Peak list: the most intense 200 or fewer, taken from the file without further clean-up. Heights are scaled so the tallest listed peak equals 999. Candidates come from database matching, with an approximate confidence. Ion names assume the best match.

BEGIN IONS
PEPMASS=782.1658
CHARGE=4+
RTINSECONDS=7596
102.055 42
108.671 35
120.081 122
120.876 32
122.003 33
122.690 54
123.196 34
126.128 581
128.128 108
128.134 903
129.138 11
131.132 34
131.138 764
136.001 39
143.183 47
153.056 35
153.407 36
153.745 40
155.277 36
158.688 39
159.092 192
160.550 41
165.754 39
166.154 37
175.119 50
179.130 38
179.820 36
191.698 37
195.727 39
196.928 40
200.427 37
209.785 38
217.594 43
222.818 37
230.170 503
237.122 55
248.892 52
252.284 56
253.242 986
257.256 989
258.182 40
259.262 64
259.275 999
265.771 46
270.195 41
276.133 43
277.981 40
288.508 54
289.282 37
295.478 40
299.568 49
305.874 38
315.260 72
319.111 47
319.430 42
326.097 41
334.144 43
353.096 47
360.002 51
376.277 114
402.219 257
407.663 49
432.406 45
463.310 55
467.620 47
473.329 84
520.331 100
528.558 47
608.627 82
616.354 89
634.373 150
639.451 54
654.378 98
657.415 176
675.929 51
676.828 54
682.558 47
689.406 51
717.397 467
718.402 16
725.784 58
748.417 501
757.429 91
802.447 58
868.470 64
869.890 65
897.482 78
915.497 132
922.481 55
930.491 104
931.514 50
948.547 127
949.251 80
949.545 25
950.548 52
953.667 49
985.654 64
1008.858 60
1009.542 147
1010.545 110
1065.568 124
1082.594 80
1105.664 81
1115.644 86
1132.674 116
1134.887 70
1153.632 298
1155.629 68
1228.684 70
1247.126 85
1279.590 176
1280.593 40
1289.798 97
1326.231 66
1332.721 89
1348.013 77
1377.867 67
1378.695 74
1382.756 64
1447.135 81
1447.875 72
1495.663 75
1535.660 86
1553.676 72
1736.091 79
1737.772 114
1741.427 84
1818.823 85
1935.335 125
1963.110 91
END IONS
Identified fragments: 376.277 -> y1, 463.310 -> y2, 520.331 -> y3, 634.373 -> y4, 748.417 -> y5, 1105.664 -> y6, 1289.798 -> y8, 616.354 -> y14(3+), 402.219 -> b2, 1279.590 -> b9, 1737.772 -> b14, 654.378 -> b4-17, 930.491 -> b6-17, 102.055 -> immonium E, 120.081 -> immonium F, 159.092 -> immonium W, 230.170 -> whole tag, 126.128 -> reporter, 128.128 -> reporter, 128.134 -> reporter, 129.138 -> reporter, 131.132 -> reporter, 131.138 -> reporter, 1280.593 -> b9 isotope
Shortlist:
1) (tmt)-GDIRFEGC(cam)DASGGWVAIK(tmt)NNGSK(tmt) (90%)
Monoisotopic mass: 3124.6333 Da | Precursor mass error: +0.3 ppm | Matched intensity: 35% | Backbone bonds with an ion: 10 of 22 | Source protein: Uncharacterized protein (MGAL_10B077567, A0A8B6HIV7) | Taxon: Mytilus galloprovincialis | Residues whose order the peaks leave open: G1-D2, I3-D9, A10-W14, A16-I17

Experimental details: The sample under study is from Mytilus galloprovincialis. Enzyme: trypsin. Which instrument? LTQ Orbitrap Elite.